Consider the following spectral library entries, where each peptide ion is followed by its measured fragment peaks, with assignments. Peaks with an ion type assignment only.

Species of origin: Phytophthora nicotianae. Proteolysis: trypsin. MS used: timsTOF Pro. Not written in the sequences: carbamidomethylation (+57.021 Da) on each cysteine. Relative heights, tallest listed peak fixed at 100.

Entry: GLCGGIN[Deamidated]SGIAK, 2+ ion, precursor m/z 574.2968
275.081[3] = internal CGG
388.169[1] = b4
445.193[2] = b5
475.288[7] = y5
480.235[4] = y10-H2O 2+
530.276[4] = a6
558.276[2] = b6
590.318[39] = y6
703.400[12] = y7
760.424[27] = y8
799.438[4] = y9-H2O
817.445[88] = y9
960.461[5] = y10-NH3
977.476[100] = y10
1001.479[1] = b11
ID confidence: 0.99

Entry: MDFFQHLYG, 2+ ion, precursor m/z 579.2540
219.083[5] = a2
266.125[5] = internal QH
394.146[20] = b3
413.198[26] = internal FQH
456.230[8] = y7 2+
489.247[44] = y4
526.281[11] = internal FQHL
541.212[8] = b4
560.265[30] = internal FFQH
600.281[15] = y5-NH3
617.306[20] = y5
669.270[8] = b5
764.379[69] = y6
778.338[19] = a6
806.332[36] = b6
901.398[9] = b7-H2O
911.445[100] = y7
919.423[43] = b7
1009.437[25] = y8-NH3
1026.470[96] = y8
ID confidence: 0.90